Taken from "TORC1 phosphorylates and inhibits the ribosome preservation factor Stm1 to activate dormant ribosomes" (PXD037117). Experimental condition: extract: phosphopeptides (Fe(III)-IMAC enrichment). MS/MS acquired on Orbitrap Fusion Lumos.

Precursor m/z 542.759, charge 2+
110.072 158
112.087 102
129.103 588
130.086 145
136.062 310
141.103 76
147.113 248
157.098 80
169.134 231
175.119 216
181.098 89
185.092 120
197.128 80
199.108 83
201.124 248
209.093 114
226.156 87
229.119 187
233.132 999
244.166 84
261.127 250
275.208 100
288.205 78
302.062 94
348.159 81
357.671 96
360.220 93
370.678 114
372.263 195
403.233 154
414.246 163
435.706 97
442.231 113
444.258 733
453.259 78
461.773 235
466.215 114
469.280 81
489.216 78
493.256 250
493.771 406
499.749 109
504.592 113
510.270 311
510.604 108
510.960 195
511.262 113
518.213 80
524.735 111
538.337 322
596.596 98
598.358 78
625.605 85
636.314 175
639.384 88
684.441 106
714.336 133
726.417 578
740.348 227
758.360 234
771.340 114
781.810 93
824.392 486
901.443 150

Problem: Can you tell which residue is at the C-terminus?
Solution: K, lysine.

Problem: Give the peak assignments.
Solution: 233.132 = a2, 129.103 = y1-H2O, 726.417 = y7-H3PO4, 824.392 = y7, 493.771 = parent-H3PO4 2+, 538.337 = y5-H3PO4, 261.127 = b2, 147.113 = y1, 372.263 = y3, 636.314 = y5, 130.086 = y1-NH3, 275.208 = y2, 639.384 = y6-H3PO4, 348.159 = b3, 197.128 = b2-CH4SO

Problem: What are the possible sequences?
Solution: M[+15.9949]ISTPS[+79.9663]PKK - almost certain

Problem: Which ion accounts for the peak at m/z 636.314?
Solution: m/z 636.314 is y5: the last 5 residues (PSPKK), charge 1+.

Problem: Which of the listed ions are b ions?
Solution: b2 and b3.

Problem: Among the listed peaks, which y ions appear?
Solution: y1, y2, y3, y5 and y7.